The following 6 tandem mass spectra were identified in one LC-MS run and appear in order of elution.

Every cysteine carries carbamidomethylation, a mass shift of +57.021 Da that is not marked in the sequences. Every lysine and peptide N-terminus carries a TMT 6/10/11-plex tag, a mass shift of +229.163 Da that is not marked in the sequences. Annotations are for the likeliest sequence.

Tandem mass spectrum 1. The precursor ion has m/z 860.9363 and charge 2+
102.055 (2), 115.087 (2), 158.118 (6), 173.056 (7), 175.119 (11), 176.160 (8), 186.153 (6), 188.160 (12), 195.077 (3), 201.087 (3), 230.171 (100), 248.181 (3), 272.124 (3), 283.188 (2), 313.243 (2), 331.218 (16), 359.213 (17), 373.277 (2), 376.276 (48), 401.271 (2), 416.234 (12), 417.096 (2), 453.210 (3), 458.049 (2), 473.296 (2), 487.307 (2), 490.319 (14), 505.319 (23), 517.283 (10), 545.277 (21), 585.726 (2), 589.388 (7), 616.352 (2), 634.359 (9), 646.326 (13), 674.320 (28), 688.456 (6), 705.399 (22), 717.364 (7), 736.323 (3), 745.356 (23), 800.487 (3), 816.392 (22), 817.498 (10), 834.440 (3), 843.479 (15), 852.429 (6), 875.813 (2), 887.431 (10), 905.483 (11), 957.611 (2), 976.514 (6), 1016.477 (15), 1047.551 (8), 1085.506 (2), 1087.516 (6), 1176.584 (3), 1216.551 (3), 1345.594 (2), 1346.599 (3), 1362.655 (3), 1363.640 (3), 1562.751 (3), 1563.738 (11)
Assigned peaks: y1 +K = 376.276; y2 +E = 505.319; y3 +E = 634.359; y4 +A = 705.399; y5 +E = 834.440; y6 +A = 905.483; y7 +A = 976.514; y8 +A = 1047.551; y9 +E = 1176.584; y11 +GE = 1362.655; b1 +E = 359.213; b2 +G = 416.234; b3 +E = 545.277; b4 +E = 674.320; b5 +A = 745.356; b6 +A = 816.392; b7 +A = 887.431; b8 +E = 1016.477; b9 +A = 1087.516; b10 +E = 1216.551; b11 +E = 1345.594; y2-H2O = 487.307; y3-H2O = 616.352; a1 = 331.218; a3 = 517.283; a4 = 646.326; a5 = 717.364; p-NH3(2+) = 852.429; int. EA = 201.087; int. EAA = 272.124; Imm-E = 102.055; whole tag = 230.171; b11+i = 1346.599
Proposed sequence: EGEEAAAEAEEK
ID confidence: 99%
Could also be: none
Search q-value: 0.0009; Taxon: Mus musculus

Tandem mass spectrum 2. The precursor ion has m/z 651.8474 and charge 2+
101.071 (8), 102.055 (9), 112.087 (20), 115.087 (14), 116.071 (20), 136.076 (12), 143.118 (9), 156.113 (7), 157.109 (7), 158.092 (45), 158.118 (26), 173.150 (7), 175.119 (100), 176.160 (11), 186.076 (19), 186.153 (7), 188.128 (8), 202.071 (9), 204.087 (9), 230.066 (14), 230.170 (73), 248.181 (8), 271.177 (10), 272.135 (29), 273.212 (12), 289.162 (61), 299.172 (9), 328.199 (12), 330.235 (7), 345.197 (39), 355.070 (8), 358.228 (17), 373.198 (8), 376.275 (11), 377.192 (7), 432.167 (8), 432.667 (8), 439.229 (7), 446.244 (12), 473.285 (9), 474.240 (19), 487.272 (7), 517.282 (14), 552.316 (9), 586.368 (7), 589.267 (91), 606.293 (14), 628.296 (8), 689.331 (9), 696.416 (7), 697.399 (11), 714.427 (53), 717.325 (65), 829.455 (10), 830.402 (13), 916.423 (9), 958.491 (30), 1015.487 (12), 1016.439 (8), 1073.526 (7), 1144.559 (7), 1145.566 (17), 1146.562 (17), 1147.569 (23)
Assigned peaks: y1 +R = 175.119; y4 +QGL = 473.285; y5 +I = 586.368; y6 +Q = 714.427; y7 +D = 829.455; y8 +E = 958.491; b1 +D = 345.197; b2 +E = 474.240; b3 +D = 589.267; b4 +Q = 717.325; b5 +I = 830.402; b7 +QG = 1015.487; y1-H2O = 157.109; y1-NH3 = 158.092; y2-NH3 = 271.177; y3-NH3 = 328.199; y6-NH3 = 697.399; a2 = 446.244; a4 = 689.331; int. IQG = 299.172; Imm-Q = 101.071; Imm-E = 102.055; Imm-R-NH3 = 112.087; whole tag = 230.170
Proposed sequence: DEDQIQGLR
ID confidence: 99%
Could also be: none
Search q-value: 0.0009; Taxon: Mus musculus

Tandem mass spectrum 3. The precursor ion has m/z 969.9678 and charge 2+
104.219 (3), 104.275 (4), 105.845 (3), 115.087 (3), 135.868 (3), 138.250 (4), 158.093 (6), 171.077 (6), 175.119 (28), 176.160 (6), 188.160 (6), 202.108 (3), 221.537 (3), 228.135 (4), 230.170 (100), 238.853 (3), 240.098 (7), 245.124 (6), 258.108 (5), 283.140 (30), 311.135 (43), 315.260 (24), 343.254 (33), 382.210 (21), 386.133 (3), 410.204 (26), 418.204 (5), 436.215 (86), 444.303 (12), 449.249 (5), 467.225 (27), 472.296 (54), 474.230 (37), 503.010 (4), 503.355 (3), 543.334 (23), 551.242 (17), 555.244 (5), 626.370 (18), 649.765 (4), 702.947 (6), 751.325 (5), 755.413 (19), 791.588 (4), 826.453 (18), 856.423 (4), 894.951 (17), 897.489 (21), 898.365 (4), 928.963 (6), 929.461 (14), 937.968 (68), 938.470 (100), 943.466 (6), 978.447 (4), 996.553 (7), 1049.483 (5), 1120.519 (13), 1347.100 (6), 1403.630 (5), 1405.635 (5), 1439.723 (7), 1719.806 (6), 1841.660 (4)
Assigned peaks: y1 +R = 175.119; y4 +SSS = 436.215; y5 +D = 551.242; y7 +AE = 751.325; y9 +VQ = 978.447; y10 +A = 1049.483; y11 +A = 1120.519; b1 +L = 343.254; b2 +E = 472.296; b3 +A = 543.334; y1-NH3 = 158.093; y2-NH3 = 245.124; y4-H2O = 418.204; b4-CH4SO = 626.370; b5-CH4SO = 755.413; b6-CH4SO = 826.453; b7-CH4SO = 897.489; b7-H2O = 943.466; b8-CH4SO = 996.553; b12-CH4SO = 1439.723; a1 = 315.260; a2 = 444.303; p-CH4SO(2+) = 937.968; whole tag = 230.170; p-CH4SO(2+)+i = 938.470
Proposed sequence: LEAM(+15.99)EAAVQAEDSSSR
ID confidence: 99%
Could also be: none
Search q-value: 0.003; Taxon: Mus musculus

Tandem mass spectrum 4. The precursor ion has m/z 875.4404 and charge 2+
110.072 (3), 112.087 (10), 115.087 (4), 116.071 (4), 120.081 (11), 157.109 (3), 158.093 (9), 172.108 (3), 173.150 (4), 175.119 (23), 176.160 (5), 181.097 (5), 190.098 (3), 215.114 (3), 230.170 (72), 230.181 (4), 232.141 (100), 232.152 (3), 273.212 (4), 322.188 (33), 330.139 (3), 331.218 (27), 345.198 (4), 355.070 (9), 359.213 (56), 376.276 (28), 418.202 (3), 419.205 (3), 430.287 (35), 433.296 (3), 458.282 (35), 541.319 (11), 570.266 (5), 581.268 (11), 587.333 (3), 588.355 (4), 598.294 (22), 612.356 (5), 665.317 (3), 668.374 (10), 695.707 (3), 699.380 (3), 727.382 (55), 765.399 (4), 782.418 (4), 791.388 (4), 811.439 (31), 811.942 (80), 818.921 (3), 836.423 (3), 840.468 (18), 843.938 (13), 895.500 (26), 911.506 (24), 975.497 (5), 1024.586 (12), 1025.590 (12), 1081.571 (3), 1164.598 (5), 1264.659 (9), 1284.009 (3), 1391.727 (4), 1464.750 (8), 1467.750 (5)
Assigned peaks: y1 +R = 175.119; y2 +G = 232.141; y4 +AD = 418.202; b1 +E = 359.213; b2 +V = 458.282; b5 +M(+15.99)AD = 791.388; b7 +LA = 975.497; y1-H2O = 157.109; y1-NH3 = 158.093; y2-NH3 = 215.114; y3-NH3 = 330.139; y6-CH4SO = 598.294; y8-CH4SO = 782.418; y9-CH4SO = 895.500; y11-CH4SO = 1081.571; b3-CH4SO = 541.319; b4-CH4SO = 612.356; b5-CH4SO = 727.382; b6-CH4SO = 840.468; b7-CH4SO = 911.506; b8-CH4SO = 1024.586; a1 = 331.218; a2 = 430.287; Imm-R-NH3 = 112.087; whole tag = 230.170; b8-CH4SO+i = 1025.590
Proposed sequence: EVM(+15.99)ADLALPM(+15.99)ADGR
ID confidence: 99%
Could also be: none
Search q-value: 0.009; Taxon: Mus musculus

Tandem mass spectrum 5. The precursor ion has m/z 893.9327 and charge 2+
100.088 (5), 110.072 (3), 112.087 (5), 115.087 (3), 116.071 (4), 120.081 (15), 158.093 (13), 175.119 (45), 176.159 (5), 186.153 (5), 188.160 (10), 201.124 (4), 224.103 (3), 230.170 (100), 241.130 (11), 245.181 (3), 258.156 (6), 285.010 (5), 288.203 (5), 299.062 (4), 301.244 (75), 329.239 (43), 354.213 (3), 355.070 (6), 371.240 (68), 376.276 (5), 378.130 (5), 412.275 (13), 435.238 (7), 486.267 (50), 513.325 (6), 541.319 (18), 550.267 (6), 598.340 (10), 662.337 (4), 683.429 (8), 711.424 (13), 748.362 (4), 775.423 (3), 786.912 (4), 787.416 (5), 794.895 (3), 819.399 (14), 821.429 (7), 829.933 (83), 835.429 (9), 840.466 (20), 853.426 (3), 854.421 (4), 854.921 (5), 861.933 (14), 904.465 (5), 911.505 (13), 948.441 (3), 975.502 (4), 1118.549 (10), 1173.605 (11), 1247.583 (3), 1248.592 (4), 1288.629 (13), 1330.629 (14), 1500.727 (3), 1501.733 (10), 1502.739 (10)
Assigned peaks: y1 +R = 175.119; y3 +LM(+15.99) = 435.238; y4 +D = 550.267; b1 +V = 329.239; b4 +M(+15.99)EG = 662.337; b5 +L = 775.423; b6 +E = 904.465; b7 +A = 975.502; y1-NH3 = 158.093; y2-CH4SO = 258.156; y3-CH4SO = 371.240; y4-CH4SO = 486.267; y6-CH4SO = 748.362; y7-CH4SO = 819.399; y8-CH4SO = 948.441; y10-CH4SO = 1118.549; y11-CH4SO = 1247.583; b2-CH4SO = 412.275; b3-CH4SO = 541.319; b4-CH4SO = 598.340; b5-CH4SO = 711.424; b6-CH4SO = 840.466; b7-CH4SO = 911.505; b9-CH4SO = 1173.605; b10-CH4SO = 1288.629; a1 = 301.244; p-CH4SO(2+) = 861.933; int. FDD = 378.130; Imm-R-NH3 = 112.087; Imm-F = 120.081; whole tag = 230.170; y11-CH4SO+i = 1248.592
Proposed sequence: VM(+15.99)EGLEAFDDLM(+15.99)R
ID confidence: 98%
Could also be: none
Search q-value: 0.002; Taxon: Mus musculus

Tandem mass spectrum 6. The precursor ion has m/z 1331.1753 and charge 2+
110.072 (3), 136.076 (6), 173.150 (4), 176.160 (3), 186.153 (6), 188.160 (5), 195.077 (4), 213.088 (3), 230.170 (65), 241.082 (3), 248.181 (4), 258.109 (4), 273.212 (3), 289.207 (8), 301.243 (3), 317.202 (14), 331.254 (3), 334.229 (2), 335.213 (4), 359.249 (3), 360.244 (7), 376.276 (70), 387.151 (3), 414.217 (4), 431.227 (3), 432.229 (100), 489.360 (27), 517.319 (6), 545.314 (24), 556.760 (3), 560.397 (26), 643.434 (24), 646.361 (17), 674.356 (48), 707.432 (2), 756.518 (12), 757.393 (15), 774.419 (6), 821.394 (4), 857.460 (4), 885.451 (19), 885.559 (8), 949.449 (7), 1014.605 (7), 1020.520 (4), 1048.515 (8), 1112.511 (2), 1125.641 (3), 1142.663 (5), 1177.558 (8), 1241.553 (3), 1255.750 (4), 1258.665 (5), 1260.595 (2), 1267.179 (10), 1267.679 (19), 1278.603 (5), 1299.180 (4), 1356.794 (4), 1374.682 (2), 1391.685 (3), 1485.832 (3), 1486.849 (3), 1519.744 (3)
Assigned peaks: y1 +K = 376.276; y2 +L = 489.360; y3 +A = 560.397; y4 +M(+15.99) = 707.432; b1 +S = 317.202; b2 +D = 432.229; b3 +L = 545.314; b4 +E = 674.356; b5 +M(+15.99) = 821.394; b6 +Q = 949.449; b7 +Y = 1112.511; b8 +E = 1241.553; y1-NH3 = 359.249; y4-CH4SO = 643.434; y5-CH4SO = 756.518; y6-CH4SO = 885.559; y7-CH4SO = 1014.605; y8-CH4SO = 1142.663; y9-CH4SO = 1255.750; y10-CH4SO = 1356.794; y11-CH4SO = 1485.832; b2-H2O = 414.217; b5-CH4SO = 757.393; b6-CH4SO = 885.451; b7-CH4SO = 1048.515; b8-CH4SO = 1177.558; b9-CH4SO = 1278.603; b10-CH4SO = 1391.685; b11-CH4SO = 1519.744; a1 = 289.207; a3 = 517.319; a4 = 646.361; p-CH4SO(2+) = 1299.180; int. QE = 258.109; int. QEE = 387.151; Imm-Y = 136.076; whole tag = 230.170
Proposed sequence: SDLEM(+15.99)QYETLQEELM(+15.99)ALK
ID confidence: 99%
Could also be: none
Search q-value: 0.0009; Taxon: Homo sapiens

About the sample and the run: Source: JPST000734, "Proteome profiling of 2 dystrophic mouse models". Derived from Mus musculus. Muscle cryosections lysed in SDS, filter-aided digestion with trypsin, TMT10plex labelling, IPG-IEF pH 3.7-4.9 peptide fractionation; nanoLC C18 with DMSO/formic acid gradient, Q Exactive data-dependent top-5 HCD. The sample: strain: C57BL/6 background; material: tibialis anterior muscle; health: mixed: healthy and Duchenne muscular dystrophy models; time: 80 weeks of age; multiplexed genotypes: wild type, mdx, mdx52 (3 mice each); fraction: IEF fraction 12. The enzyme used for digestion was trypsin. The instrument was Q Exactive, and the fragmentation method was HCD.